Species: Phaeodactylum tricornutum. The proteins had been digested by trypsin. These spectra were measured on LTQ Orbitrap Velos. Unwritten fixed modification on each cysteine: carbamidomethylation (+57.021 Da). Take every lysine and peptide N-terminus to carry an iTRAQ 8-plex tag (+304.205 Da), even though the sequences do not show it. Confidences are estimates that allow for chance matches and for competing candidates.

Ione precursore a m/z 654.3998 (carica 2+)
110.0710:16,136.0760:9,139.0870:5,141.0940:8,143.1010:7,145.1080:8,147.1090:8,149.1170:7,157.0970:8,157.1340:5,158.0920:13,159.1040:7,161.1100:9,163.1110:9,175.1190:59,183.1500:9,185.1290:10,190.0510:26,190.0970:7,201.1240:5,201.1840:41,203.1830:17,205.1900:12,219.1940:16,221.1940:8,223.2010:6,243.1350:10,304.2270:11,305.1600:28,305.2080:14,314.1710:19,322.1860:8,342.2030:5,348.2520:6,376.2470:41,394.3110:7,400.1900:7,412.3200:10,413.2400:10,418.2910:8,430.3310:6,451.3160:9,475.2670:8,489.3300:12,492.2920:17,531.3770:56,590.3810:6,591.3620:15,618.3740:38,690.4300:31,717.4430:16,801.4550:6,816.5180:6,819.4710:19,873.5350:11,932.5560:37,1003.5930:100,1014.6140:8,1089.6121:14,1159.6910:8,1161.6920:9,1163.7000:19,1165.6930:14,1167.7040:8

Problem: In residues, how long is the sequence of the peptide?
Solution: It has 9 residues.

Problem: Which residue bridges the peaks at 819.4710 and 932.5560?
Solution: The step is 113.0850; leucine or isoleucine (L/I) has residue mass 113.0841 and matches it.

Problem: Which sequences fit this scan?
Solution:
- ALEVVGLFR (0.99)

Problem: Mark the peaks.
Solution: 175.1190 is y1 | 376.2470 is b1 | 618.3740 is b3 | 932.5560 is y8 | 690.4300 is y6 | 305.1600 is y2-NH3 | 819.4710 is y7 | 492.2920 is y4 | 717.4430 is b4 | 591.3620 is y5 | 158.0920 is y1-NH3 | 489.3300 is b2 | 873.5350 is b6 | 475.2670 is y4-NH3 | 322.1860 is y2 | 816.5180 is b5 | 590.3810 is a3 | 348.2520 is a1 | 801.4550 is y7-H2O | 342.2030 is int LEV